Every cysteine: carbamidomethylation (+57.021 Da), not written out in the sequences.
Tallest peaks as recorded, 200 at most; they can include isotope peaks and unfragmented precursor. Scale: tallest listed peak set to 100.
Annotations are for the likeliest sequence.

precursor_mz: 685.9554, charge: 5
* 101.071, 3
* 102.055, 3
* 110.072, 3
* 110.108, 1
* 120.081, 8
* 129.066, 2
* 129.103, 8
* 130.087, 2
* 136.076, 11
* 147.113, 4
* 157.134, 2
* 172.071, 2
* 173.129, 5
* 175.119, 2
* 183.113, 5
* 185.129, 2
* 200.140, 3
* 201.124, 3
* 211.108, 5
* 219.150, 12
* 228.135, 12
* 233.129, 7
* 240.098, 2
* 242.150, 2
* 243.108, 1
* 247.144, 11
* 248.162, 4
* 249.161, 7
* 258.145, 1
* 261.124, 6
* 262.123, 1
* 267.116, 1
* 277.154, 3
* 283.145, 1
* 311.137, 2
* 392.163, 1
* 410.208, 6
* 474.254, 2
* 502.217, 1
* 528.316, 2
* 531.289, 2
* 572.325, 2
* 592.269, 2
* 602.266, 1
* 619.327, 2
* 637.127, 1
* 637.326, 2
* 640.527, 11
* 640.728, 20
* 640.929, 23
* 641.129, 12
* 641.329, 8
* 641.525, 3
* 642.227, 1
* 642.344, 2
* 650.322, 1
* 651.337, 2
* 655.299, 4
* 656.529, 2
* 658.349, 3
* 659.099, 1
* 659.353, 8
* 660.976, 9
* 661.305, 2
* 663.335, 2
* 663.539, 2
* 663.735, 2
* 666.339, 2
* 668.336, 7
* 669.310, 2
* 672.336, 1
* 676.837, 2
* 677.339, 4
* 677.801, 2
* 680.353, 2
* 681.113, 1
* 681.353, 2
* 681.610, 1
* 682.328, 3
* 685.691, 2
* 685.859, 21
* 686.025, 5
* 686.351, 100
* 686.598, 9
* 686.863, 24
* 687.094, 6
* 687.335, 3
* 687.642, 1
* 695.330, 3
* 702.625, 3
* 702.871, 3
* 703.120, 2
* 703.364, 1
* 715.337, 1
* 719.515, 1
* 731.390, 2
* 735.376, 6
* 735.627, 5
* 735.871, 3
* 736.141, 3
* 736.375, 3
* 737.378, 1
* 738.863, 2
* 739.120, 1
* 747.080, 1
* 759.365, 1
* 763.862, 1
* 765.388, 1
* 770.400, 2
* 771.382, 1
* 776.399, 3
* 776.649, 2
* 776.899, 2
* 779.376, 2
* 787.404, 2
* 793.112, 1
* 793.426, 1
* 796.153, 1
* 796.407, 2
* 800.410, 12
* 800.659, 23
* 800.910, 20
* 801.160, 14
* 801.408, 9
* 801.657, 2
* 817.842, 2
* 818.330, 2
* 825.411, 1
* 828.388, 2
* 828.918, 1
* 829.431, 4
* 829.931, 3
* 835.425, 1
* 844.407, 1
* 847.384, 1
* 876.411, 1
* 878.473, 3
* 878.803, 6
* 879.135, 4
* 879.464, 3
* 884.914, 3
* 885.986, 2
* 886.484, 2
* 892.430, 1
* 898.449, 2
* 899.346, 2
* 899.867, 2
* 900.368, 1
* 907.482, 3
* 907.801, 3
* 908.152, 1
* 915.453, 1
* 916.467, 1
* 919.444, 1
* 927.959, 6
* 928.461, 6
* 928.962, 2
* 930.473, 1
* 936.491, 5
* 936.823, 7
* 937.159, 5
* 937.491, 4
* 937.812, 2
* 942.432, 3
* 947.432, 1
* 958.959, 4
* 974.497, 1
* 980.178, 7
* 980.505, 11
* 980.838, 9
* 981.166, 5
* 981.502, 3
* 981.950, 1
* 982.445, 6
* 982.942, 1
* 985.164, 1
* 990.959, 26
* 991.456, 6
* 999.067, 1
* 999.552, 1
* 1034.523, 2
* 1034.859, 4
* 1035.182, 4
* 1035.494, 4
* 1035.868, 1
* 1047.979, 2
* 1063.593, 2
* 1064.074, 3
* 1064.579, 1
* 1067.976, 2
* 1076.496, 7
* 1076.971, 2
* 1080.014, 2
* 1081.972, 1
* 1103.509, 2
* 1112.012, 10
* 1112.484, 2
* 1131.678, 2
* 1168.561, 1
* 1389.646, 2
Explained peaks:
147.113,y1+
248.162,y2+
474.254,y4+
731.390,y6+
528.316,y9++
829.431,y14++
885.986,y15++
999.067,y17++
1063.593,y18++
747.080,y19+++
878.473,y22+++
907.482,y23+++
936.491,y24+++
980.178,y25+++
1034.523,y26+++
640.527,y27^5
663.335,y28^5
228.135,b2+
828.388,b14++
129.103,y1-H2O+
130.087,y1-NH3+
211.108,b2-NH3+
602.266,b5-NH3+
919.444,b16-H2O++
200.140,a2+
102.055,Imm-E
110.072,Imm-H
136.076,Imm-Y
640.728,y27^5 isotope
640.929,y27^5 2nd isotope
641.129,y27^5 3rd isotope
663.539,y28^5 isotope
663.735,y28^5 2nd isotope
829.931,y14++ isotope
878.803,y22+++ isotope
879.135,y22+++ 2nd isotope
879.464,y22+++ 3rd isotope
886.484,y15++ isotope
936.823,y24+++ isotope
937.159,y24+++ 2nd isotope
937.491,y24+++ 3rd isotope
980.505,y25+++ isotope
980.838,y25+++ 2nd isotope
981.166,y25+++ 3rd isotope
1034.859,y26+++ isotope
What it could be:
* INPYMSSPCHIELILSEKEEPVKKEPETK, probability 0.90
Molecular formula: C151H245N37O49S2 | Calculated mass: 3424.7258 Da | Intensity explained: 26% | Bonds covered: 17 of 28 | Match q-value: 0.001 | Order taken from the database: P8-H10, S16-E20, P21-K23, K24-E25, P26-E27

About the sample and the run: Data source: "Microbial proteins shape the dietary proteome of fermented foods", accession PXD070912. Sample details: material: tempeh; extract: SDS lysate, S-Trap tryptic peptides. The protease here was trypsin. MS instrument: Orbitrap Exploris 480 | fragmentation: HCD.